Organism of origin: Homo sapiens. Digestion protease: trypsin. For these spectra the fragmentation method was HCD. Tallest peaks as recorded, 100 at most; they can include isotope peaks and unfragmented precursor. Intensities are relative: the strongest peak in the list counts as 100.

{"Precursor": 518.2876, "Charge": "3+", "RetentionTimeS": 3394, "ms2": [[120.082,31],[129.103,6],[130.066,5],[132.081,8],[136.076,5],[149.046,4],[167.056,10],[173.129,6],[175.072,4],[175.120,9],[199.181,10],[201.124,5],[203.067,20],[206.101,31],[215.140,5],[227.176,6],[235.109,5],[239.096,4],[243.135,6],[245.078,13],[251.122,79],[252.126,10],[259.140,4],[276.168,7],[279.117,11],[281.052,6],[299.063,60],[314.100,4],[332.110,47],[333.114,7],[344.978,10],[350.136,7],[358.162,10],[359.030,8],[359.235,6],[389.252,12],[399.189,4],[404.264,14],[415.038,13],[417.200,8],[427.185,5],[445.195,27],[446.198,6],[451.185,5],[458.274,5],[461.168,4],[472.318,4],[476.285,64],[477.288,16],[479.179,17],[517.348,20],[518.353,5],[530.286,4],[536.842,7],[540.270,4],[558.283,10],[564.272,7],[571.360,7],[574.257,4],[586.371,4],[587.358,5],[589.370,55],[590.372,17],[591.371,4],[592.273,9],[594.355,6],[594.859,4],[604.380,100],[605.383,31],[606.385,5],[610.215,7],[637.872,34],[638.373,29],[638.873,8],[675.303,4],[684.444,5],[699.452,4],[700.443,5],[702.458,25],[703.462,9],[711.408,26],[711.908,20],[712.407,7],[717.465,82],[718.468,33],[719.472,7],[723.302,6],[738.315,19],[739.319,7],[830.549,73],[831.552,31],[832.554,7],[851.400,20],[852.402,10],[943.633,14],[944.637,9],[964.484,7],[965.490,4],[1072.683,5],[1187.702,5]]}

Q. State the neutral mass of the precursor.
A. 1551.841 Da, which is the difference m/z − 1.00728 multiplied by 3.

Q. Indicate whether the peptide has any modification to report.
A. Nope.

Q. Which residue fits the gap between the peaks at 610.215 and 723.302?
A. Spacing 113.087 -> leucine or isoleucine (L/I), residue mass 113.084.

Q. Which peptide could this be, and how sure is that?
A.
  MFSDEILLSLTRK [99%]

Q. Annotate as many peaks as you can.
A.
  120.08 immonium F
  129.10 y1-H2O
  173.13 LS-CO internal
  175.07 SD-CO internal
  199.18 IL-CO internal
  201.12 LS internal
  203.07 SD internal
  215.14 LT internal
  227.18 IL internal
  235.11 FS internal
  243.14 EI internal
  245.08 DE internal
  251.12 a2
  252.13 a2 isotope
  279.12 b2
  314.10 SDE-H2O internal
  332.11 SDE internal
  333.11 SDE internal isotope
  350.14 FSD internal
  358.16 DEI internal
  359.24 y6++
  404.26 y3
  445.20 SDEI internal
  446.20 SDEI internal isotope
  458.27 SLTR internal
  472.32 y8++
  479.18 FSDE internal
  536.84 y9++
  586.37 y5-H2O
  587.36 y5-NH3
  594.36 y10++
  594.86 y10++ isotope
  604.38 y5
  605.38 y5 isotope
  606.39 y5 2nd isotope
  610.22 b5
  637.87 y11++
  638.37 y11++ isotope
  638.87 y11++ 2nd isotope
  699.45 y6-H2O
  700.44 y6-NH3
  711.41 y12++
  711.91 y12++ isotope
  712.41 y12++ 2nd isotope
  717.47 y6
  718.47 y6 isotope
  719.47 y6 2nd isotope
  723.30 b6
  830.55 y7
  831.55 y7 isotope
  832.55 y7 2nd isotope
  943.63 y8
  944.64 y8 isotope
  1072.68 y9
  1187.70 y10

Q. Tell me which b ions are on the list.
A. b2, b5 and b6.